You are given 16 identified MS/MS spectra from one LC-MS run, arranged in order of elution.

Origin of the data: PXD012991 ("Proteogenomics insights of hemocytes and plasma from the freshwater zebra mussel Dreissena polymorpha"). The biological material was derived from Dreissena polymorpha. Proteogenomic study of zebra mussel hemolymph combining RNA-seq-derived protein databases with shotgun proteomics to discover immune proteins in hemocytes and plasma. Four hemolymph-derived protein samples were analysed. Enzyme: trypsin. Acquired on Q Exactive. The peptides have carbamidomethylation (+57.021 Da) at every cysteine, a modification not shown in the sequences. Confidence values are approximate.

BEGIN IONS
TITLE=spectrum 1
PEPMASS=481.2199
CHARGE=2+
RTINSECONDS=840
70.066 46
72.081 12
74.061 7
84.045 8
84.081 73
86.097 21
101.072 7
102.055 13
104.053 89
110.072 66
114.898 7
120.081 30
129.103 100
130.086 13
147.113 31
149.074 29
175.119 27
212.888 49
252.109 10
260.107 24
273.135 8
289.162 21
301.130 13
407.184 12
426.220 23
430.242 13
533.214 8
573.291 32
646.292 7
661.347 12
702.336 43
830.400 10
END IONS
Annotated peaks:
- y1, 175.119
- y2, 289.162
- y3, 426.220
- y4, 573.291
- y5, 702.336
- y6, 830.400
- b2, 260.107
- y6-NH3 2+, 407.184
- int HN, 252.109
- immonium E-H2O, 84.045
- immonium Q, 101.072
- immonium E, 102.055
- immonium M, 104.053
- immonium H, 110.072
- immonium F, 120.081
Call: MQEFHNR
Confidence: 0.99
Neutral mass: 960.425 Da

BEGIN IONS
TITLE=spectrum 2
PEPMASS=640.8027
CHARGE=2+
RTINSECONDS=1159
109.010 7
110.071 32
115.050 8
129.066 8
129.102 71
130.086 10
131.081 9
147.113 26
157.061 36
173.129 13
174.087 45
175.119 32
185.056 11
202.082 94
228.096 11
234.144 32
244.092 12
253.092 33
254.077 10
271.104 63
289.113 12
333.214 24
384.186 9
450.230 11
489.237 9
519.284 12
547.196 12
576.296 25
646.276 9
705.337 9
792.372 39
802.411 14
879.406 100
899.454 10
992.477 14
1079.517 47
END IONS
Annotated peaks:
- y1, 147.113
- y2, 234.144
- y3, 333.214
- y5, 576.296
- y6, 705.337
- y7, 792.372
- y8, 879.406
- y9, 992.477
- y10, 1079.517
- b2, 202.082
- b3, 289.113
- b5, 489.237
- y1-H2O, 129.102
- y1-NH3, 130.086
- b2-NH3, 185.056
- b3-H2O, 271.104
- b4-H2O, 384.186
- a2, 174.087
- int EN, 244.092
Call: NSSISSENEVSK
Confidence: 0.99
Neutral mass: 1279.591 Da

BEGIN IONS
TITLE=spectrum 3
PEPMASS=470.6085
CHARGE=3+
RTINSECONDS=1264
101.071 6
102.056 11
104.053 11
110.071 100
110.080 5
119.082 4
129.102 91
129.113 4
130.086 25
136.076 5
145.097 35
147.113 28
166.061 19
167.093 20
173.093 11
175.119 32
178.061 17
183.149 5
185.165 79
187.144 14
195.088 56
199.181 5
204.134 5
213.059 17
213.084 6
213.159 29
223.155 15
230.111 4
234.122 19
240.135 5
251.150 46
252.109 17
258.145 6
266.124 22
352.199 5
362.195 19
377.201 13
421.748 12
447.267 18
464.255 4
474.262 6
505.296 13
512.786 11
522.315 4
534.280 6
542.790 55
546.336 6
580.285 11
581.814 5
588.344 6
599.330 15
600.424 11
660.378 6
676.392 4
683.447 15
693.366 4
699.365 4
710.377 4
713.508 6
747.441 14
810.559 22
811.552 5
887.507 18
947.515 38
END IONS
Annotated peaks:
- y1, 147.113
- y3, 377.201
- y4, 505.296
- y9, 947.515
- y9 2+, 474.262
- y10 2+, 542.790
- y10 3+, 362.195
- y11 2+, 599.330
- b2, 213.159
- y1-H2O, 129.102
- y1-NH3, 130.086
- y2-H2O, 258.145
- y10-NH3 2+, 534.280
- b9-H2O, 887.507
- a2, 185.165
- immonium E, 102.056
- immonium H, 110.071
Call: VILHGNTGLKTEK
Confidence: 0.99
Neutral mass: 1408.804 Da

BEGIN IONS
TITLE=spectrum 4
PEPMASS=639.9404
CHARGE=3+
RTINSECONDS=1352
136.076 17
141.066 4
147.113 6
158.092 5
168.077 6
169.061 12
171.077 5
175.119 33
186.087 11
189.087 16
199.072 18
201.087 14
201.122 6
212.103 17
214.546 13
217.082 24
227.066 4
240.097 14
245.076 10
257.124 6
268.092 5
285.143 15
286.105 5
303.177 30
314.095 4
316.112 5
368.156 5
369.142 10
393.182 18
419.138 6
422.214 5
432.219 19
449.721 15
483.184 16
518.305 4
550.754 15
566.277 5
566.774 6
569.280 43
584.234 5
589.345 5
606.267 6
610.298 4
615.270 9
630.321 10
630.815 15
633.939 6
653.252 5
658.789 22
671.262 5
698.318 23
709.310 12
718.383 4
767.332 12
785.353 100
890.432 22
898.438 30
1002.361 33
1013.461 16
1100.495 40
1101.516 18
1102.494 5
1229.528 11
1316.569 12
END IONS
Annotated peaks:
- y1, 175.119
- y2, 303.177
- y3, 432.219
- y4, 569.280
- y4 2+, 285.143
- y5, 698.318
- y6, 785.353
- y6 2+, 393.182
- y7, 898.438
- y7 2+, 449.721
- y8, 1013.461
- y9, 1100.495
- y9 2+, 550.754
- y10, 1229.528
- y10 2+, 615.270
- y11, 1316.569
- y11 2+, 658.789
- y12 2+, 709.310
- b2, 186.087
- b3, 257.124
- y10-H2O 2+, 606.267
- b2-H2O, 168.077
- b2-NH3, 169.061
- b3-NH3, 240.097
- b4-H2O, 368.156
- b4-NH3, 369.142
- b5-H2O, 483.184
- b6-H2O, 584.234
- b7-H2O, 671.262
- b10-H2O, 1002.361
- a2, 158.092
- p-H2O 3+, 633.939
- int TS-H2O, 171.077
- int TS, 189.087
- int DT-H2O, 199.072
- int AE, 201.087
- int IS, 201.122
- int DT, 217.082
- int ED-H2O, 227.066
- int ED, 245.076
- int AED, 316.112
- int SESD, 419.138
Call: QGAEDTSESDISEHEQR
Confidence: 0.99
Neutral mass: 1916.799 Da

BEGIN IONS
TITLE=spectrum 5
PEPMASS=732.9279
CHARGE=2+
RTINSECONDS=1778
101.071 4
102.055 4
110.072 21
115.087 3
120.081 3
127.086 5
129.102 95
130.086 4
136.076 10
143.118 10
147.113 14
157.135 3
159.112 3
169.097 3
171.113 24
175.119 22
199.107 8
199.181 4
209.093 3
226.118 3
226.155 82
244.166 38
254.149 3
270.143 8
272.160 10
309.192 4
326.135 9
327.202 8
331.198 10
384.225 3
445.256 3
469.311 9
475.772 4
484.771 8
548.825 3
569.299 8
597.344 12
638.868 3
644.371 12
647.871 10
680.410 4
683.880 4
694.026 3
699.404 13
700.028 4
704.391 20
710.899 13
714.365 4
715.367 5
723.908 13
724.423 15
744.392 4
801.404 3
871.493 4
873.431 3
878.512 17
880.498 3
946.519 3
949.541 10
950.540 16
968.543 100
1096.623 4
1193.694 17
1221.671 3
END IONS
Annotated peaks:
- y1, 147.113
- y2, 244.166
- y3, 331.198
- y7, 699.404
- y9, 871.493
- y10, 968.543
- y10 2+, 484.771
- y11, 1096.623
- y11 2+, 548.825
- y12, 1193.694
- y12 2+, 597.344
- y13 2+, 647.871
- b2, 171.113
- b3, 272.160
- b13, 1221.671
- y1-H2O, 129.102
- y1-NH3, 130.086
- y2-H2O, 226.155
- y4-H2O, 384.225
- y10-H2O, 950.540
- y10-H2O 2+, 475.772
- y13-H2O 2+, 638.868
- b3-H2O, 254.149
- a2, 143.118
- int PA, 169.097
- int TP, 199.107
- int ATP, 270.143
- int TPK-H2O, 309.192
- int TPK, 327.202
Call: VATPKPATPTVASPK
Confidence: 0.99
Neutral mass: 1463.841 Da

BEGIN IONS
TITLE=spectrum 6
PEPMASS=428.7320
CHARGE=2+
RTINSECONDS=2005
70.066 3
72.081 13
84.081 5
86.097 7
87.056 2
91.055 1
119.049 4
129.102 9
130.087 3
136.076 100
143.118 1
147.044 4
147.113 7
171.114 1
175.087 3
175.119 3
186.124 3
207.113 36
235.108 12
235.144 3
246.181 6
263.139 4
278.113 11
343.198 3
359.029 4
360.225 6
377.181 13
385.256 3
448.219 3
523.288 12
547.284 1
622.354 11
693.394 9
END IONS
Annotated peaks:
- y1, 147.113
- y2, 246.181
- y3, 360.225
- y4, 523.288
- y5, 622.354
- y6, 693.394
- b2, 235.108
- y1-H2O, 129.102
- y1-NH3, 130.087
- y3-NH3, 343.198
- a2, 207.113
- int AV-CO, 143.118
- int AV, 171.114
- int VY-CO, 235.144
- int VY, 263.139
- int YN, 278.113
- int VYN, 377.181
- int AVYN, 448.219
- immonium V, 72.081
- immonium K-NH3, 84.081
- immonium N, 87.056
- immonium Y, 136.076
Call: YAVYNVK
Confidence: 0.99
Neutral mass: 855.449 Da

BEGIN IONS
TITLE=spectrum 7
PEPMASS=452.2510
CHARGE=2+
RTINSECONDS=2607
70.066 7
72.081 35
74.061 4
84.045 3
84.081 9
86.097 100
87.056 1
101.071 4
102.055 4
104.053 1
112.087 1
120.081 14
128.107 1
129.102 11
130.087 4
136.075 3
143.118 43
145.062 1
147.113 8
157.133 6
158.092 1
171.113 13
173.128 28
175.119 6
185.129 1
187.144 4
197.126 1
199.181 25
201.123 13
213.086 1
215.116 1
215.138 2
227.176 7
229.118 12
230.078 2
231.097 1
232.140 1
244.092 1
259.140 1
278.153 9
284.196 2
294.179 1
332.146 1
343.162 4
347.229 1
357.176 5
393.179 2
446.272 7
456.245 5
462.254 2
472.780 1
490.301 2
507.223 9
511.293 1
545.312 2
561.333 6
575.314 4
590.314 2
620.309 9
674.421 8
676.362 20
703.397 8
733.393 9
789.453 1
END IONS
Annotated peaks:
- y1, 147.113
- y2, 278.153
- y3, 393.179
- y4, 507.223
- y5, 620.309
- y6, 733.393
- b2, 171.113
- b3, 284.196
- y1-H2O, 129.102
- y1-NH3, 130.087
- a2, 143.118
- int LL-CO, 199.181
- int LL, 227.176
- int ND, 230.078
- int LND, 343.162
- int LLND, 456.245
- immonium V, 72.081
- immonium K-NH3, 84.081
- immonium L/I, 86.097
- immonium N, 87.056
- immonium M, 104.053
Call: AVLLNDMK
Confidence: 0.99
Neutral mass: 902.487 Da

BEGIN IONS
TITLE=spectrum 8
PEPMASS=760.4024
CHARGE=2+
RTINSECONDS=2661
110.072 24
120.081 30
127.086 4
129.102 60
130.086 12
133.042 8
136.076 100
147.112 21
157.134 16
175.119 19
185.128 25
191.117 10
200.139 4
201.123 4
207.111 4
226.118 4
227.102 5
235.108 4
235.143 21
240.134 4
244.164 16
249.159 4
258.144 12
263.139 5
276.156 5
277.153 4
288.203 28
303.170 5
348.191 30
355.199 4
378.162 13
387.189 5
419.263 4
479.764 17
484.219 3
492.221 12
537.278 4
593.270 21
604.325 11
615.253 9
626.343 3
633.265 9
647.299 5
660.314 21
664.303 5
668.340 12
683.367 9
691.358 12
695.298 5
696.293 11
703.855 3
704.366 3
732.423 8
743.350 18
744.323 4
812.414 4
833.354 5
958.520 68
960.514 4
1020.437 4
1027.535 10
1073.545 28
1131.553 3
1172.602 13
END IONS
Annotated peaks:
- y1, 147.112
- y2, 276.156
- y5, 604.325
- y6, 732.423
- y8, 958.520
- y8 2+, 479.764
- y9, 1073.545
- y9 2+, 537.278
- y10, 1172.602
- y11 2+, 668.340
- y12 2+, 703.855
- b2, 185.128
- b3, 348.191
- y1-H2O, 129.102
- y1-NH3, 130.086
- y2-H2O, 258.144
- y3-NH3, 387.189
- a2, 157.134
- int SL, 201.123
- int AY-CO, 207.111
- int PE, 227.102
- int AY, 235.108
- int YV-CO, 235.143
- int YV, 263.139
- int PEK, 355.199
- int YVD, 378.162
- int PEKSLQ, 683.367
- immonium Y, 136.076
Call: LAYVDPEKSLQEK
Confidence: 0.99
Neutral mass: 1518.790 Da

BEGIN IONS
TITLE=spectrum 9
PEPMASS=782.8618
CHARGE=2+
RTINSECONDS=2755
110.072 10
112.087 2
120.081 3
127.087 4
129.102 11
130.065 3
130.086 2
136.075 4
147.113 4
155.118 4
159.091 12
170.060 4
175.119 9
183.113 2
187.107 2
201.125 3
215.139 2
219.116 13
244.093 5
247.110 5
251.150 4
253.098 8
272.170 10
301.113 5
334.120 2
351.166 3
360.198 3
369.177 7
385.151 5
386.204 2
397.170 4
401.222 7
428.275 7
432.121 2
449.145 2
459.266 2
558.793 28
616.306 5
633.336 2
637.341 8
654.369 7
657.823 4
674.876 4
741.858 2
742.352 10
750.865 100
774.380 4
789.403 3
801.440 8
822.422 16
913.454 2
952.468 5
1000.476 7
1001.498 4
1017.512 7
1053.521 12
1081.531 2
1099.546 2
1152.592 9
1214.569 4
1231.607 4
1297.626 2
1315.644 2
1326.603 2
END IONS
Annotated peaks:
- y1, 175.119
- y2, 272.170
- y3, 428.275
- y5, 654.369
- y6, 801.440
- y6 2+, 401.222
- y8, 1017.512
- y9 2+, 558.793
- y10, 1231.607
- y10 2+, 616.306
- b2, 334.120
- b3, 449.145
- y5-NH3, 637.341
- y7-NH3, 913.454
- y8-NH3, 1000.476
- y9-NH3, 1099.546
- y10-NH3, 1214.569
- b3-CH4SO, 385.151
- b11-CH4SO, 1326.603
- p-CH4SO 2+, 750.865
- immonium R-NH3, 112.087
- immonium F, 120.081
- immonium W, 159.091
Call: WM[Oxidation]DVSEFPERPR
Confidence: 0.99
Neutral mass: 1563.709 Da

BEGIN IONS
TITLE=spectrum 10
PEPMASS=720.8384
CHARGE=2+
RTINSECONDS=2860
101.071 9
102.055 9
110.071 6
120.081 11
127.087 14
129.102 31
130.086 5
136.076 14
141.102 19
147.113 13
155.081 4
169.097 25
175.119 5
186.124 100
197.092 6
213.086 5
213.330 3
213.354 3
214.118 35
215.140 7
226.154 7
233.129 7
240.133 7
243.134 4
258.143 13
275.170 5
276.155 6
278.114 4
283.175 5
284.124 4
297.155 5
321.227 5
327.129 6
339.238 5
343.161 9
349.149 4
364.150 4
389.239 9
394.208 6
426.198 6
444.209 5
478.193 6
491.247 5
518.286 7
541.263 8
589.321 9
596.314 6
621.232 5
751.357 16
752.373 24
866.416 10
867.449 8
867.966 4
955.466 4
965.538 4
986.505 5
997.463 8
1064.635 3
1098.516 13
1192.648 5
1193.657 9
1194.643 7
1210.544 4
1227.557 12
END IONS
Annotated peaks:
- y1, 147.113
- y2, 276.155
- y3, 389.239
- y4, 518.286
- y5, 589.321
- y7, 866.416
- y8, 997.463
- y9, 1098.516
- y10, 1227.557
- b2, 214.118
- b3, 343.161
- b4, 444.209
- y1-H2O, 129.102
- y1-NH3, 130.086
- y2-H2O, 258.143
- b2-NH3, 197.092
- b4-H2O, 426.198
- a2, 186.124
- int EI-CO, 215.140
- int EI, 243.134
- int NY, 278.114
- int NYA, 349.149
- int YAE, 364.150
- int NYAE, 478.193
- immonium E, 102.055
- immonium Y, 136.076
Call: NVETMNYAEIEK
Confidence: 0.99
Neutral mass: 1439.662 Da

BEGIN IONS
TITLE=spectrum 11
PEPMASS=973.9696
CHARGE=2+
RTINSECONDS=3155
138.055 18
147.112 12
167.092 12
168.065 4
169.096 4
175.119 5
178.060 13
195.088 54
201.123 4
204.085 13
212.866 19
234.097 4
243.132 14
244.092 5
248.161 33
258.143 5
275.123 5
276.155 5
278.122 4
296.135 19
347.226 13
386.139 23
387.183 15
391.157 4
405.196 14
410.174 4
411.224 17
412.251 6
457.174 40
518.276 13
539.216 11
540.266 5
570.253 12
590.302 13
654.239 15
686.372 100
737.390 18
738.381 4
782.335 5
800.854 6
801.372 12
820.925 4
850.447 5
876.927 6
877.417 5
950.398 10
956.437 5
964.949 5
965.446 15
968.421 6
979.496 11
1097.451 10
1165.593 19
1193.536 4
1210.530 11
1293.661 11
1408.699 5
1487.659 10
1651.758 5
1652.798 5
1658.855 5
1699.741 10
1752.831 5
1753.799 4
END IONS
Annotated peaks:
- y1, 147.112
- y2, 248.161
- y3, 347.226
- y5, 590.302
- y6, 737.390
- y7, 850.447
- y8, 979.496
- y9, 1165.593
- y10, 1293.661
- y11, 1408.699
- y13, 1651.758
- y14, 1752.831
- y14 2+, 876.927
- b2, 195.088
- b3, 296.135
- b4, 410.174
- b5, 539.216
- b6, 654.239
- b7, 782.335
- b8, 968.421
- b9, 1097.451
- b10, 1210.530
- b13 2+, 800.854
- b14, 1699.741
- b3-H2O, 278.122
- b8-H2O, 950.398
- b10-NH3, 1193.536
- a2, 167.092
- p-H2O 2+, 964.949
- p-NH3 2+, 965.446
- int VT, 201.123
- int EI, 243.132
- int NE, 244.092
- int FNE, 391.157
Call: GHTNEDKWEIFNEVTK
Confidence: 0.99
Neutral mass: 1945.925 Da

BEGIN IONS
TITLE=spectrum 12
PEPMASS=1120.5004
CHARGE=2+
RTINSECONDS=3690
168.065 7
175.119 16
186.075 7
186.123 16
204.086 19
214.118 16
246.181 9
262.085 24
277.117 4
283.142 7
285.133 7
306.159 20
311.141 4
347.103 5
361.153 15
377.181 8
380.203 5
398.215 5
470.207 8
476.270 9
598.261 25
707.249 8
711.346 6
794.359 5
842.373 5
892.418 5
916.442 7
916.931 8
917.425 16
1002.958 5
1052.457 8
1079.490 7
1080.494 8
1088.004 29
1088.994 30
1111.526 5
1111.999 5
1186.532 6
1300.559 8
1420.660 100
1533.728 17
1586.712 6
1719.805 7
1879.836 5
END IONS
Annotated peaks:
- y1, 175.119
- y8, 1052.457
- y12, 1420.660
- y15, 1719.805
- y16, 1879.836
- b2, 262.085
- b3, 361.153
- b6, 707.249
- int CGE, 347.103
Call: NM[Oxidation]VCGEIPTAVNQFQEACR
Confidence: 0.90
Neutral mass: 2238.986 Da

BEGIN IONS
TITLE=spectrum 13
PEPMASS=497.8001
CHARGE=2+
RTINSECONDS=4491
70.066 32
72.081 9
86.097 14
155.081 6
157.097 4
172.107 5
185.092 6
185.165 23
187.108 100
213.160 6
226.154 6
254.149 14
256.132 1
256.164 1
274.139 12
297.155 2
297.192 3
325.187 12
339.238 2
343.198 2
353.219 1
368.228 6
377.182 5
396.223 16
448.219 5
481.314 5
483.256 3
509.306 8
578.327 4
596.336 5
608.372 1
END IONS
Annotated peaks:
- y2, 187.108
- y3, 274.139
- b2, 213.160
- b7, 608.372
- y3-H2O, 256.132
- a2, 185.165
- int PG, 155.081
- int GV, 157.097
- int SP, 185.092
- int PGV, 254.149
- int AAL, 256.164
- int PGVA, 325.187
- int AALS, 343.198
- int PGVAA, 396.223
- int PGVAAL, 509.306
- immonium P, 70.066
- immonium V, 72.081
- immonium L/I, 86.097
Call: VLPGVAALSPA
Confidence: 0.90
Neutral mass: 993.586 Da

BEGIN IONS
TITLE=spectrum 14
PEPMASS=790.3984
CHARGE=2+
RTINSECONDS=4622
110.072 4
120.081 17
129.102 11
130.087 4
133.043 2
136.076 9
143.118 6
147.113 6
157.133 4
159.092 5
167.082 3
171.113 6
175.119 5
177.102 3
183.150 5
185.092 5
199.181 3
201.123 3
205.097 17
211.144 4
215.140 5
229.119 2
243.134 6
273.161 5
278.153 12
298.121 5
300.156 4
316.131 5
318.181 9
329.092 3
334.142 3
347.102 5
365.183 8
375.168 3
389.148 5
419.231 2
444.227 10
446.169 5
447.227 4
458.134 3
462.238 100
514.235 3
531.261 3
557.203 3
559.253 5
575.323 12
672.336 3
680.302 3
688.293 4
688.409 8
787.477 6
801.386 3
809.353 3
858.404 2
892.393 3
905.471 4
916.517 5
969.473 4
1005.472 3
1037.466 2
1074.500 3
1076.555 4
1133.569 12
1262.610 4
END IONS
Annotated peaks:
- y1, 147.113
- y2, 278.153
- y3, 365.183
- y4, 462.238
- y5, 575.323
- y6, 688.409
- y7, 787.477
- y8, 916.517
- y9, 1076.555
- y10, 1133.569
- y11, 1262.610
- b2, 205.097
- b3, 318.181
- b4, 447.227
- b8, 892.393
- b9, 1005.472
- y1-H2O, 129.102
- y1-NH3, 130.087
- y4-H2O, 444.227
- a2, 177.102
- a4, 419.231
- int GL-CO, 143.118
- int PS-H2O, 167.082
- int GL, 171.113
- int IP-CO, 183.150
- int PS, 185.092
- int EV-CO, 201.123
- int IP, 211.144
- int LE-CO, 215.140
- int EV, 229.119
- int LE, 243.134
- int PSM-H2O, 298.121
- int GLE, 300.156
- int PSM, 316.131
- int EGC-H2O, 329.092
- int EGC, 347.102
- int CEV, 389.148
- int GCEV, 446.169
- immonium F, 120.081
- immonium C(cam), 133.043
Call: FGLEGCEVLIPSMK
Confidence: 0.99
Neutral mass: 1578.782 Da

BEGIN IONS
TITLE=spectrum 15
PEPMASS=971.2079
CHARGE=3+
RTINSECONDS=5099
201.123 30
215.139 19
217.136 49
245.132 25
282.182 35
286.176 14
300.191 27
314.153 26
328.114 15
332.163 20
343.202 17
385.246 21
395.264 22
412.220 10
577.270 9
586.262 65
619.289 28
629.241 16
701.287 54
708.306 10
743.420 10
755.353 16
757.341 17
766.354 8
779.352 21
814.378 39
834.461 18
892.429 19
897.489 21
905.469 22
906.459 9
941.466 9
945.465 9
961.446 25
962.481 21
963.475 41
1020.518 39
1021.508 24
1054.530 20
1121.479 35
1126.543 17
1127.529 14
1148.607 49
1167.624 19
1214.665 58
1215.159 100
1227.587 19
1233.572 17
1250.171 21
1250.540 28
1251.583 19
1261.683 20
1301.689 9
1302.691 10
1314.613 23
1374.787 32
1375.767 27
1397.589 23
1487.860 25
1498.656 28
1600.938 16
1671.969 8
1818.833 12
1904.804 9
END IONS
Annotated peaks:
- y8, 905.469
- y9, 1020.518
- y10, 1148.607
- y11, 1261.683
- y12, 1374.787
- y13, 1487.860
- y14, 1600.938
- y15, 1671.969
- y22 2+, 1214.665
- y23 2+, 1250.171
- b3, 300.191
- b3-H2O, 282.182
- b4-H2O, 395.264
- int TLA, 286.176
- int PDD, 328.114
- int VTLA, 385.246
- int PDDVSD, 629.241
- y22 2+ 13C, 1215.159
Call: VVTLAPDDVSDKAIILLKDTFTNLGPR
Confidence: 0.90
Neutral mass: 2910.602 Da

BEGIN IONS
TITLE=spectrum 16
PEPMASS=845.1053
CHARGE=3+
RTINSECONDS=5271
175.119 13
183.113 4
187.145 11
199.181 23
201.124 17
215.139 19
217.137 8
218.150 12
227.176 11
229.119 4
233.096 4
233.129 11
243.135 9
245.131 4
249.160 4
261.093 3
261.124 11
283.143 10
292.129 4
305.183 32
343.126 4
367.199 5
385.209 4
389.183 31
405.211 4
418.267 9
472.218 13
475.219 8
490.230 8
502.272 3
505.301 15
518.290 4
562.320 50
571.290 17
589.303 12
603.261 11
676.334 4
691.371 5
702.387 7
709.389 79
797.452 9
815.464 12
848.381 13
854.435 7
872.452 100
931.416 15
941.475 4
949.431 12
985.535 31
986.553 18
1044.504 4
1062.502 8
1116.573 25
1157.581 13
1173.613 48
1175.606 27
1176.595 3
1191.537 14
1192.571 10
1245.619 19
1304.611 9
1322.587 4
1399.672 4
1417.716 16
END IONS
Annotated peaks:
- y2, 218.150
- y3, 305.183
- y4, 418.267
- y5, 505.301
- y6, 562.320
- y7, 709.389
- y8, 872.452
- y9, 985.535
- y10, 1116.573
- y11, 1245.619
- b2, 227.176
- b7, 815.464
- b11, 1175.606
- b13, 1417.716
- y2-NH3, 201.124
- y7-H2O, 691.371
- y8-H2O, 854.435
- b7-H2O, 797.452
- b11-H2O, 1157.581
- a2, 199.181
- int TL-CO, 187.145
- int TL, 215.139
- int ML-CO, 217.137
- int PY-CO, 233.129
- int LE, 243.135
- int ML, 245.131
- int PY, 261.124
- int YQ, 292.129
- int PYQ, 389.183
- int FGSL, 405.211
- int PYQT, 490.230
- int PYQTV, 589.303
- int PYQTVS, 676.334
Call: LLPYQTVSGDTLEMLYFGSLSAK
Confidence: 0.99
Neutral mass: 2532.294 Da